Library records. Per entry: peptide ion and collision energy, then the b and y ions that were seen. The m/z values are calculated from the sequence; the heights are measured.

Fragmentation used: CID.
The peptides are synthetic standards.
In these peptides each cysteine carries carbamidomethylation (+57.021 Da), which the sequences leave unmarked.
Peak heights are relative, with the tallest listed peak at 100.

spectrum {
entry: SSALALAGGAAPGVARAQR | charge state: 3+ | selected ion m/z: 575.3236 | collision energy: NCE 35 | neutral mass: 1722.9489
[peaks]
m/z 555.81, intensità 100.0 (y12++)
m/z 527.30, intensità 52.6 (y11++)
m/z 683.39, intensità 40.8 (y15++)
m/z 591.33, intensità 39.5 (y13++)
m/z 614.35, intensità 30.7 (b7)
m/z 647.87, intensità 28.2 (y14++)
m/z 463.27, intensità 19.9 (y9++)
m/z 543.31, intensità 14.4 (b6)
m/z 427.75, intensità 12.3 (y8++)
m/z 671.37, intensità 10.6 (b8)
m/z 430.23, intensità 9.7 (b5)
m/z 498.79, intensità 9.4 (y10++)
m/z 739.93, intensità 9.1 (y16++)
m/z 775.43, intensità 5.4 (b18++)
m/z 775.45, intensità 5.4 (y17++)
m/z 799.43, intensità 5.2 (b10)
m/z 359.19, intensità 4.9 (b4)
m/z 728.39, intensità 3.3 (b9)
m/z 870.47, intensità 3.1 (b11)
m/z 246.11, intensità 2.7 (b3)
m/z 301.18, intensità 0.7 (y5++)
m/z 711.40, intensità 0.7 (b17++)
m/z 175.07, intensità 0.3 (b2)
m/z 175.12, intensità 0.3 (y1)
m/z 350.71, intensità 0.3 (y6++)
m/z 818.97, intensità 0.2 (y18++)
m/z 379.23, intensità 0.2 (y7++)
m/z 601.35, intensità 0.2 (y5)
m/z 530.32, intensità 0.2 (y4)
m/z 374.21, intensità 0.1 (y3)
m/z 265.66, intensità 0.1 (y4++)
m/z 757.44, intensità 0.1 (y7)
m/z 967.52, intensità 0.1 (b12)
m/z 1024.54, intensità 0.1 (b13)
m/z 700.42, intensità 0.1 (y6)
m/z 925.53, intensità 0.1 (y9)
m/z 854.50, intensità 0.1 (y8)
m/z 303.18, intensità 0.1 (y2)
m/z 187.61, intensità 0.1 (y3++)
m/z 996.57, intensità 0.1 (y10)
m/z 1110.61, intensità 0.1 (y12)
}

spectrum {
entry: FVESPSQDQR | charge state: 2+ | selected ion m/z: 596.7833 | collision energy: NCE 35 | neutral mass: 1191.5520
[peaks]
m/z 730.35, intensità 100.0 (y6)
m/z 817.38, intensità 88.9 (y7)
m/z 946.42, intensità 87.0 (y8)
m/z 247.14, intensità 40.2 (b2)
m/z 473.71, intensità 30.9 (y8++)
m/z 463.22, intensità 30.4 (b4)
m/z 365.68, intensità 27.4 (y6++)
m/z 303.18, intensità 24.2 (y2)
m/z 376.19, intensità 23.4 (b3)
m/z 890.39, intensità 19.7 (b8)
m/z 418.20, intensità 12.8 (y3)
m/z 633.30, intensità 7.6 (y5)
m/z 546.26, intensità 4.3 (y4)
m/z 775.36, intensità 3.9 (b7)
m/z 523.25, intensità 3.9 (y9++)
m/z 409.19, intensità 3.4 (y7++)
m/z 1018.45, intensità 3.1 (b9)
m/z 560.27, intensità 2.2 (b5)
m/z 175.12, intensità 1.2 (y1)
m/z 647.30, intensità 1.2 (b6)
m/z 1045.49, intensità 1.1 (y9)
m/z 317.15, intensità 0.4 (y5++)
}

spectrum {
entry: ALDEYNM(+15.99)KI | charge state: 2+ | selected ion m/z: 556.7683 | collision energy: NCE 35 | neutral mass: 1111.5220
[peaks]
m/z 928.41, intensità 100.0 (y7)
m/z 521.25, intensità 43.7 (y8++)
m/z 521.28, intensità 43.7 (y4)
m/z 684.34, intensità 36.9 (y5)
m/z 464.71, intensità 25.6 (y7++)
m/z 491.22, intensità 24.3 (b8++)
m/z 813.38, intensità 24.1 (y6)
m/z 300.16, intensità 19.3 (b3)
m/z 185.13, intensità 18.6 (b2)
m/z 981.43, intensità 16.2 (b8)
m/z 592.26, intensità 15.0 (b5)
m/z 429.20, intensità 12.8 (b4)
m/z 853.34, intensità 11.9 (b7)
m/z 407.19, intensità 8.7 (y6++)
m/z 407.23, intensità 8.7 (y3)
m/z 260.20, intensità 7.5 (y2)
m/z 706.30, intensità 3.2 (b6)
m/z 261.14, intensità 1.3 (y4++)
m/z 1041.49, intensità 0.3 (y8)
}

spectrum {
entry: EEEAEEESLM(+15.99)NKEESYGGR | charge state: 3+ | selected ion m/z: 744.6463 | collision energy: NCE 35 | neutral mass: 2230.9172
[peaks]
m/z 822.86, intensità 100.0 (y14++)
m/z 887.38, intensità 67.8 (y15++)
m/z 693.82, intensità 55.8 (y12++)
m/z 758.34, intensità 44.2 (y13++)
m/z 922.90, intensità 39.5 (y16++)
m/z 987.42, intensità 29.3 (y17++)
m/z 593.76, intensità 26.9 (y10++)
m/z 539.26, intensità 20.4 (y5)
m/z 668.30, intensità 17.1 (y6)
m/z 520.24, intensità 16.5 (y9++)
m/z 650.30, intensità 15.8 (y11++)
m/z 797.34, intensità 11.4 (y7)
m/z 452.23, intensità 8.6 (y4)
m/z 717.26, intensità 6.4 (b6)
m/z 718.30, intensità 6.1 (b12++)
m/z 463.22, intensità 4.4 (y8++)
m/z 847.34, intensità 4.4 (b14++)
m/z 289.16, intensità 4.1 (y3)
m/z 259.09, intensità 3.2 (b2)
m/z 588.21, intensità 3.1 (b5)
m/z 388.14, intensità 2.9 (b3)
m/z 890.86, intensità 2.1 (b15++)
m/z 782.82, intensità 1.9 (b13++)
m/z 846.30, intensità 1.8 (b7)
m/z 459.17, intensità 1.8 (b4)
m/z 1029.41, intensità 1.1 (b18++)
m/z 933.33, intensità 0.9 (b8)
m/z 399.17, intensità 0.7 (y7++)
m/z 1046.42, intensità 0.6 (b9)
m/z 972.39, intensità 0.5 (b16++)
m/z 1193.45, intensità 0.5 (b10)
m/z 1000.90, intensità 0.4 (b17++)
m/z 232.14, intensità 0.4 (y2)
m/z 334.65, intensità 0.4 (y6++)
m/z 1039.48, intensità 0.3 (y9)
m/z 1307.49, intensità 0.2 (b11)
m/z 1299.60, intensità 0.1 (y11)
m/z 1435.59, intensità 0.1 (b12)
m/z 1780.71, intensità 0.1 (b15)
m/z 1186.52, intensità 0.1 (y10)
}

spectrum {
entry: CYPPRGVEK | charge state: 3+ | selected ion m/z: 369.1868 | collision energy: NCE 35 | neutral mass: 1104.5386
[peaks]
m/z 391.73, intensità 100.0 (y7++)
m/z 324.10, intensità 13.2 (b2)
m/z 343.20, intensità 8.7 (y6++)
m/z 480.22, intensità 5.8 (b8++)
m/z 415.70, intensità 4.0 (b7++)
m/z 473.26, intensità 3.4 (y8++)
m/z 147.11, intensità 2.9 (y1)
m/z 432.25, intensità 1.9 (y4)
m/z 188.12, intensità 0.9 (y3++)
m/z 294.68, intensità 0.7 (y5++)
m/z 276.16, intensità 0.7 (y2)
m/z 685.40, intensità 0.3 (y6)
m/z 375.22, intensità 0.2 (y3)
m/z 518.21, intensità 0.2 (b4)
m/z 216.63, intensità 0.2 (y4++)
m/z 782.45, intensità 0.1 (y7)
m/z 830.40, intensità 0.1 (b7)
m/z 588.35, intensità 0.1 (y5)
m/z 674.31, intensità 0.1 (b5)
m/z 731.33, intensità 0.1 (b6)
}

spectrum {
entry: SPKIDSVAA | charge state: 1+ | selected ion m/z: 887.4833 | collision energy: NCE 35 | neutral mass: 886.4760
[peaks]
m/z 727.40, intensità 100.0 (b7)
m/z 798.44, intensità 58.3 (b8)
m/z 703.40, intensità 24.8 (y7)
m/z 541.30, intensità 9.9 (b5)
m/z 426.27, intensità 8.7 (b4)
m/z 628.33, intensità 7.2 (b6)
m/z 313.19, intensità 1.8 (b3)
m/z 575.30, intensità 1.7 (y6)
m/z 800.45, intensità 1.0 (y8)
m/z 462.22, intensità 0.3 (y5)
m/z 260.16, intensità 0.2 (y3)
m/z 347.19, intensità 0.1 (y4)
}

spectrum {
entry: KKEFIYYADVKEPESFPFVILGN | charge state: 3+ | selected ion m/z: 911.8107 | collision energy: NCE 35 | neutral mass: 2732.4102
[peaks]
m/z 1216.13, intensità 100.0 (b20++)
m/z 1159.59, intensità 76.2 (b19++)
m/z 988.00, intensità 55.7 (b16++)
m/z 1272.67, intensità 29.5 (b21++)
m/z 759.44, intensità 17.8 (y7)
m/z 1110.06, intensità 17.5 (b18++)
m/z 1301.19, intensità 17.3 (b22++)
m/z 757.90, intensità 13.6 (b12++)
m/z 693.38, intensità 9.0 (b11++)
m/z 870.95, intensità 8.3 (b14++)
m/z 1219.64, intensità 5.6 (y11)
m/z 1158.58, intensità 4.4 (b9)
m/z 303.17, intensità 4.4 (y3)
m/z 416.25, intensità 4.1 (y4)
m/z 579.80, intensità 3.9 (b9++)
m/z 629.33, intensità 3.6 (b10++)
m/z 1044.52, intensità 3.1 (y18++)
m/z 1257.65, intensità 3.0 (b10)
m/z 1036.52, intensità 3.0 (b17++)
m/z 788.42, intensità 2.9 (y14++)
m/z 1348.68, intensità 2.8 (y12)
m/z 809.46, intensità 1.9 (b6)
m/z 993.54, intensità 1.8 (y9)
m/z 806.42, intensità 1.8 (b13++)
m/z 646.39, intensità 1.8 (b5)
m/z 1043.56, intensità 1.7 (b8)
m/z 972.52, intensità 1.5 (b7)
m/z 1101.06, intensità 1.5 (y19++)
m/z 515.32, intensità 1.2 (y5)
m/z 1174.60, intensità 1.0 (y20++)
m/z 1476.77, intensità 0.9 (y13)
m/z 845.94, intensità 0.8 (y15++)
m/z 881.46, intensità 0.7 (y16++)
m/z 1575.84, intensità 0.6 (y14)
m/z 522.28, intensità 0.6 (b8++)
m/z 914.46, intensità 0.6 (b15++)
m/z 662.39, intensità 0.5 (y6)
m/z 962.99, intensità 0.4 (y17++)
m/z 486.76, intensità 0.3 (b7++)
m/z 1122.58, intensità 0.3 (y10)
m/z 1514.79, intensità 0.3 (b12)
m/z 738.89, intensità 0.3 (y13++)
m/z 533.31, intensità 0.2 (b4)
m/z 1385.75, intensità 0.2 (b11)
m/z 405.23, intensità 0.1 (b6++)
m/z 386.24, intensità 0.1 (b3)
m/z 1690.87, intensità 0.1 (y15)
m/z 323.70, intensità 0.1 (b5++)
m/z 1974.98, intensità 0.1 (b16)
m/z 1761.91, intensità 0.1 (y16)
m/z 1827.92, intensità 0.1 (b15)
}

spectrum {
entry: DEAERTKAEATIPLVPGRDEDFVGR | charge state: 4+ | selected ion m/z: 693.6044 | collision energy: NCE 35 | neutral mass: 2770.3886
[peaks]
m/z 728.88, intensità 100.0 (y13++)
m/z 658.33, intensità 9.0 (b12++)
m/z 574.28, intensità 7.6 (y10++)
m/z 574.64, intensità 7.6 (b16+++)
m/z 835.95, intensità 6.7 (y15++)
m/z 478.28, intensità 6.1 (y4)
m/z 486.26, intensità 5.8 (y13+++)
m/z 785.42, intensità 5.5 (y14++)
m/z 871.47, intensità 4.9 (y16++)
m/z 843.11, intensità 4.3 (y23+++)
m/z 623.81, intensità 4.2 (y11++)
m/z 593.30, intensità 4.0 (y5)
m/z 837.37, intensità 3.1 (y7)
m/z 551.26, intensità 2.8 (b10++)
m/z 601.79, intensità 2.7 (b11++)
m/z 680.35, intensità 2.7 (y12++)
m/z 765.38, intensità 2.7 (b21+++)
m/z 601.26, intensità 2.2 (b5)
m/z 830.40, intensità 2.1 (b7)
m/z 935.99, intensità 1.9 (y17++)
m/z 245.08, intensità 1.7 (b2)
m/z 1315.65, intensità 1.5 (b12)
m/z 971.51, intensità 1.4 (y18++)
m/z 515.74, intensità 1.3 (b9++)
m/z 593.65, intensità 1.3 (b17+++)
m/z 901.44, intensità 1.2 (b8)
m/z 645.68, intensità 1.2 (b18+++)
m/z 702.31, intensità 1.2 (b6)
m/z 1101.52, intensità 1.1 (b10)
m/z 819.43, intensità 1.1 (y22+++)
m/z 451.22, intensità 1.0 (b8++)
m/z 722.35, intensità 0.9 (y6)
m/z 1030.48, intensità 0.9 (b9)
m/z 316.11, intensità 0.6 (b3)
m/z 847.43, intensità 0.6 (b23+++)
m/z 542.29, intensità 0.5 (b15+++)
m/z 445.16, intensità 0.5 (b4)
m/z 523.95, intensità 0.5 (y14+++)
m/z 812.93, intensità 0.4 (b15++)
m/z 557.63, intensità 0.4 (y15+++)
m/z 684.02, intensità 0.4 (b19+++)
m/z 866.43, intensità 0.3 (b24+++)
m/z 727.04, intensità 0.3 (b20+++)
m/z 814.40, intensità 0.3 (b22+++)
m/z 1202.56, intensità 0.3 (b11)
m/z 706.85, intensità 0.3 (b13++)
m/z 383.19, intensità 0.3 (y10+++)
m/z 471.57, intensità 0.2 (b13+++)
m/z 889.97, intensità 0.2 (b17++)
m/z 763.40, intensità 0.2 (b14++)
m/z 648.01, intensità 0.2 (y18+++)
m/z 415.70, intensità 0.2 (b7++)
m/z 1147.55, intensità 0.2 (y10)
m/z 1147.57, intensità 0.2 (b21++)
m/z 497.24, intensità 0.1 (y8++)
m/z 1025.53, intensità 0.1 (b19++)
m/z 886.13, intensità 0.1 (y24+++)
m/z 861.46, intensità 0.1 (b16++)
m/z 419.19, intensità 0.1 (y7++)
m/z 416.21, intensità 0.1 (y11+++)
m/z 331.21, intensità 0.1 (y3)
m/z 581.31, intensità 0.1 (y16+++)
m/z 232.14, intensità 0.1 (y2)
m/z 439.22, intensità 0.1 (b12+++)
m/z 509.27, intensità 0.1 (b14+++)
m/z 361.68, intensità 0.1 (y6++)
m/z 1035.55, intensità 0.1 (y19++)
m/z 301.13, intensità 0.1 (b5++)
m/z 301.15, intensità 0.1 (b8+++)
m/z 297.16, intensità 0.1 (y5++)
m/z 1456.75, intensità 0.1 (y13)
m/z 1090.05, intensità 0.1 (b20++)
m/z 344.16, intensità 0.1 (b9+++)
m/z 1270.64, intensità 0.1 (b23++)
m/z 1228.65, intensità 0.1 (y22++)
}

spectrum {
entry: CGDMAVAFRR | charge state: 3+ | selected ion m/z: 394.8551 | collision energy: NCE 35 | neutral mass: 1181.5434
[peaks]
m/z 483.25, intensità 100.0 (y8++)
m/z 511.76, intensità 93.5 (y9++)
m/z 360.22, intensità 87.5 (y6++)
m/z 425.74, intensità 65.5 (y7++)
m/z 324.70, intensità 35.1 (y5++)
m/z 275.17, intensità 17.9 (y4++)
m/z 333.09, intensità 12.6 (b3)
m/z 535.16, intensità 9.8 (b5)
m/z 478.29, intensità 7.5 (y3)
m/z 218.06, intensità 6.2 (b2)
m/z 175.12, intensità 4.8 (y1)
m/z 648.39, intensità 4.5 (y5)
m/z 504.72, intensità 4.1 (b9++)
m/z 549.33, intensità 2.2 (y4)
m/z 464.13, intensità 2.1 (b4)
m/z 239.65, intensità 1.8 (y3++)
m/z 634.23, intensità 1.8 (b6)
m/z 331.22, intensità 1.0 (y2)
m/z 166.11, intensità 0.8 (y2++)
m/z 719.43, intensità 0.5 (y6)
m/z 705.27, intensità 0.4 (b7)
m/z 852.34, intensità 0.1 (b8)
}

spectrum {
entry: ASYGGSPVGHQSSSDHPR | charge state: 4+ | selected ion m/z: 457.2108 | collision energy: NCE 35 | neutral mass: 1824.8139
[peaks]
m/z 502.23, intensità 100.0 (y15+++)
m/z 483.23, intensità 24.9 (y14+++)
m/z 435.21, intensità 13.5 (y12+++)
m/z 585.60, intensità 10.6 (y17+++)
m/z 652.31, intensità 9.1 (y12++)
m/z 159.08, intensità 7.7 (b2)
m/z 752.85, intensità 4.0 (y15++)
m/z 379.16, intensità 3.6 (b4)
m/z 554.25, intensità 3.1 (y10++)
m/z 724.34, intensità 2.2 (y14++)
m/z 305.14, intensità 2.0 (y8+++)
m/z 464.22, intensità 1.6 (y13+++)
m/z 436.18, intensità 1.5 (b5)
m/z 322.14, intensità 1.4 (b3)
m/z 205.12, intensità 1.2 (y3++)
m/z 350.83, intensità 1.1 (y9+++)
m/z 272.17, intensità 1.1 (y2)
m/z 603.78, intensità 0.9 (y11++)
m/z 409.23, intensità 0.9 (y3)
m/z 369.84, intensità 0.7 (y10+++)
m/z 233.45, intensità 0.6 (y6+++)
m/z 709.30, intensità 0.5 (b15++)
m/z 525.74, intensità 0.5 (y9++)
m/z 306.15, intensità 0.5 (y5++)
m/z 695.83, intensità 0.5 (y13++)
m/z 393.18, intensità 0.5 (y7++)
m/z 137.08, intensità 0.4 (y3+++)
m/z 611.29, intensità 0.4 (y5)
m/z 620.27, intensità 0.4 (b7)
m/z 523.21, intensità 0.4 (b6)
m/z 349.66, intensità 0.4 (y6++)
m/z 698.32, intensità 0.4 (y6)
m/z 524.26, intensità 0.3 (y4)
m/z 608.27, intensità 0.3 (b13++)
m/z 785.35, intensità 0.2 (y7)
m/z 518.89, intensità 0.2 (b16+++)
m/z 262.46, intensità 0.2 (y7+++)
m/z 262.63, intensità 0.2 (y4++)
m/z 175.12, intensità 0.1 (y1)
m/z 175.42, intensità 0.1 (y4+++)
m/z 776.36, intensità 0.1 (b9)
m/z 457.21, intensità 0.1 (y8++)
m/z 457.21, intensità 0.1 (b10++)
m/z 719.34, intensità 0.1 (b8)
m/z 913.41, intensità 0.1 (y8)
m/z 913.42, intensità 0.1 (b10)
m/z 834.38, intensità 0.1 (y16++)
m/z 204.43, intensità 0.1 (y5+++)
m/z 777.83, intensità 0.1 (b16++)
m/z 877.90, intensità 0.1 (y17++)
m/z 826.36, intensità 0.1 (b17++)
}

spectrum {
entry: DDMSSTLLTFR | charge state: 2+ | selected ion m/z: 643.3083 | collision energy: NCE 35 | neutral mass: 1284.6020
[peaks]
m/z 585.79, intensità 100.0 (y10++)
m/z 750.30, intensità 67.9 (b7)
m/z 750.45, intensità 67.9 (y6)
m/z 536.17, intensità 67.3 (b5)
m/z 536.32, intensità 67.3 (y4)
m/z 423.24, intensità 53.4 (y3)
m/z 924.51, intensità 40.8 (y8)
m/z 528.28, intensità 40.2 (y9++)
m/z 649.40, intensità 33.2 (y5)
m/z 837.48, intensità 32.8 (y7)
m/z 863.38, intensità 29.6 (b8)
m/z 325.21, intensità 27.3 (y5++)
m/z 322.19, intensità 27.1 (y2)
m/z 449.13, intensità 23.0 (b4)
m/z 964.43, intensità 13.5 (b9)
m/z 1111.50, intensità 7.8 (b10)
m/z 362.10, intensità 6.8 (b3)
m/z 637.21, intensità 5.1 (b6)
m/z 1055.56, intensità 5.1 (y9)
m/z 231.06, intensità 3.1 (b2)
m/z 419.25, intensità 1.5 (y7++)
}

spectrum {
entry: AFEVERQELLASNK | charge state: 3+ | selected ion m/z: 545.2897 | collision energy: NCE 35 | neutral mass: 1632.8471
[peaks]
m/z 708.38, intensità 100.0 (y12++)
m/z 532.31, intensità 45.0 (y5)
m/z 419.22, intensità 35.1 (y4)
m/z 594.32, intensità 23.7 (y10++)
m/z 608.32, intensità 21.0 (b10++)
m/z 219.11, intensità 20.2 (b2)
m/z 348.16, intensità 17.5 (b3)
m/z 348.19, intensità 17.5 (y3)
m/z 645.39, intensità 16.3 (y6)
m/z 551.78, intensità 13.8 (b9++)
m/z 529.80, intensità 12.9 (y9++)
m/z 447.22, intensità 6.8 (b4)
m/z 989.47, intensità 6.0 (b8)
m/z 774.44, intensità 5.0 (y7)
m/z 430.72, intensità 4.8 (b7++)
m/z 781.91, intensità 4.7 (y13++)
m/z 1102.55, intensità 4.1 (b9)
m/z 732.37, intensità 2.7 (b6)
m/z 366.69, intensità 2.6 (b6++)
m/z 323.20, intensità 2.4 (y6++)
m/z 266.66, intensità 2.3 (y5++)
m/z 902.49, intensità 2.2 (y8)
m/z 687.36, intensità 2.1 (b12++)
m/z 576.27, intensità 2.1 (b5)
m/z 860.43, intensità 1.7 (b7)
m/z 451.75, intensità 1.6 (y8++)
m/z 261.16, intensità 0.9 (y2)
m/z 744.38, intensità 0.6 (b13++)
m/z 387.72, intensità 0.6 (y7++)
m/z 1215.64, intensità 0.1 (b10)
m/z 174.60, intensità 0.1 (y3++)
m/z 210.12, intensità 0.1 (y4++)
m/z 1058.60, intensità 0.1 (y9)
m/z 1286.67, intensità 0.1 (b11)
m/z 1286.71, intensità 0.1 (y11)
}

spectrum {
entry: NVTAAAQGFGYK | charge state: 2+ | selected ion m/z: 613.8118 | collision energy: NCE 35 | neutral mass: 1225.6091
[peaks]
m/z 1013.51, intensità 100.0 (y10)
m/z 841.42, intensità 41.7 (y8)
m/z 770.38, intensità 36.0 (y7)
m/z 912.46, intensità 34.3 (y9)
m/z 571.29, intensità 28.3 (y5)
m/z 507.26, intensità 24.7 (y10++)
m/z 699.35, intensità 20.8 (y6)
m/z 214.12, intensità 19.5 (b2)
m/z 367.20, intensità 16.9 (y3)
m/z 457.24, intensità 13.6 (b5)
m/z 860.43, intensità 13.2 (b9)
m/z 656.34, intensità 12.7 (b7)
m/z 1080.51, intensità 10.8 (b11)
m/z 528.28, intensità 9.9 (b6)
m/z 514.27, intensità 7.6 (y4)
m/z 315.17, intensità 6.2 (b3)
m/z 386.20, intensità 5.1 (b4)
m/z 713.36, intensità 4.7 (b8)
m/z 917.45, intensità 4.6 (b10)
m/z 310.18, intensità 4.2 (y2)
m/z 556.79, intensità 1.9 (y11++)
m/z 421.21, intensità 0.6 (y8++)
m/z 350.18, intensità 0.3 (y6++)
m/z 456.73, intensità 0.2 (y9++)
m/z 385.70, intensità 0.2 (y7++)
m/z 1112.57, intensità 0.1 (y11)
}

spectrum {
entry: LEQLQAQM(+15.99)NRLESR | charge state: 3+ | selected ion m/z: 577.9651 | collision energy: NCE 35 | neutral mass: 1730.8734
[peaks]
m/z 745.38, intensità 100.0 (y12++)
m/z 560.78, intensità 26.4 (y9++)
m/z 624.81, intensità 24.7 (y10++)
m/z 681.35, intensità 23.7 (y11++)
m/z 809.90, intensità 11.0 (y13++)
m/z 243.13, intensità 10.2 (b2)
m/z 525.26, intensità 9.8 (y8++)
m/z 371.19, intensità 9.7 (b3)
m/z 461.23, intensità 5.9 (y7++)
m/z 484.28, intensità 5.5 (b4)
m/z 735.87, intensità 4.7 (b12++)
m/z 612.34, intensità 3.9 (b5)
m/z 262.15, intensità 3.3 (y2)
m/z 683.37, intensità 3.2 (b6)
m/z 811.43, intensità 2.9 (b7)
m/z 387.71, intensità 2.5 (y6++)
m/z 614.81, intensità 1.1 (b10++)
m/z 504.28, intensità 1.1 (y4)
m/z 671.35, intensità 1.0 (b11++)
m/z 330.69, intensità 1.0 (y5++)
m/z 391.19, intensità 0.8 (y3)
m/z 958.47, intensità 0.4 (b8)
m/z 779.39, intensità 0.4 (b13++)
m/z 660.38, intensità 0.2 (y5)
m/z 175.12, intensità 0.2 (y1)
m/z 1228.61, intensità 0.2 (b10)
m/z 196.10, intensità 0.1 (y3++)
m/z 921.46, intensità 0.1 (y7)
m/z 774.42, intensità 0.1 (y6)
m/z 1072.51, intensità 0.1 (b9)
}